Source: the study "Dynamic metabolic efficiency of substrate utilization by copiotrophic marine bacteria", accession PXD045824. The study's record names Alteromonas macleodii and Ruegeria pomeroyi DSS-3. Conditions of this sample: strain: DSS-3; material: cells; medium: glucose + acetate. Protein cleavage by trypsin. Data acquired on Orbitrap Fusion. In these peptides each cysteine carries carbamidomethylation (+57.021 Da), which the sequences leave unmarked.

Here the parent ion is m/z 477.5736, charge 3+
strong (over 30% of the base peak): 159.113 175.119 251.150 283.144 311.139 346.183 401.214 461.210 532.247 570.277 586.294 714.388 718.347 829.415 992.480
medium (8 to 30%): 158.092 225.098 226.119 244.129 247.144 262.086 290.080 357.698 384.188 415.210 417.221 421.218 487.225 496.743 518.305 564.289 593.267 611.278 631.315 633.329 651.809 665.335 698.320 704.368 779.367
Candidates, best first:
- KYFYDKGQPER: 99%
PTMs: none | Molecular formula: C66H95N17O19 | Precursor error: -0.0 ppm | Explained intensity: 54% | Bond coverage: 8 of 10 | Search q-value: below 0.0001 | From protein: Acetylornithine aminotransferase (argD, Q5LUU0) | Location: 109-119 | Observed mass: 1429.699 Da
Matched peaks: y5 (586.294), y3 (401.214), int. YF-CO (283.144), y1 (175.119), y7 (829.415), y6 (714.388), y8 (992.480), y9^2 (570.277), int. YF (311.139), y8^2 (496.743), int. QP (226.119), y3-NH3 (384.188), y1-NH3 (158.092), y10^2 (651.809), b3-H2O (421.218), int. DK (244.129), y6^2 (357.698), y7^2 (415.210)
Apparently also in the isolation window: IHADSSVSVADNGR [z=3] - b2 (251.150), y3 (346.183), y4 (461.210), y5 (532.247), b6 (611.278), y6 (631.315), y7 (718.347)